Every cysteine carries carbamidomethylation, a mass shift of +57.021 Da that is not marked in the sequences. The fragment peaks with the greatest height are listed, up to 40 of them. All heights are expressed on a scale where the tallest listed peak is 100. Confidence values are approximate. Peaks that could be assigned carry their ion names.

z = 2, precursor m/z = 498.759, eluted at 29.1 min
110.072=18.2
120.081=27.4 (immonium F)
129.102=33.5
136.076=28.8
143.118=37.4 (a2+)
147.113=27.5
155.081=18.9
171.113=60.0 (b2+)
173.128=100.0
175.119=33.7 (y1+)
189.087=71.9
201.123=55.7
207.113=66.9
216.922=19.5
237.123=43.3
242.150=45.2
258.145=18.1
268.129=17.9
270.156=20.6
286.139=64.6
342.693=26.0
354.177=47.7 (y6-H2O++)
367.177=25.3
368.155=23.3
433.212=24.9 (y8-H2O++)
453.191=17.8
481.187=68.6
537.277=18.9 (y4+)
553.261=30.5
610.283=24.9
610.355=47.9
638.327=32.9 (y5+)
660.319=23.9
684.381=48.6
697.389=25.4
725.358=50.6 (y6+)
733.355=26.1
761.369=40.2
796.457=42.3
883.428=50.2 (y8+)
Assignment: LGTSTQSFR - almost certain
Elemental formula: C42H69N13O15
Calculated mass: 995.5036 Da
Bond coverage: 6 of 8
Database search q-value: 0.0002
Observed mass: 995.503 Da
Stretches of unproven order: Q6-F8

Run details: Sample species: Phaffia rhodozyma. Experimental condition: strain: CBS 6938; genotype: wild type; material: cells; time: 12 h culture; extract: K-ε-GG ubiquitin remnant peptide enrichment. Protein cleavage by trypsin. Fragment spectra were generated by HCD and measured on Q Exactive HF-X.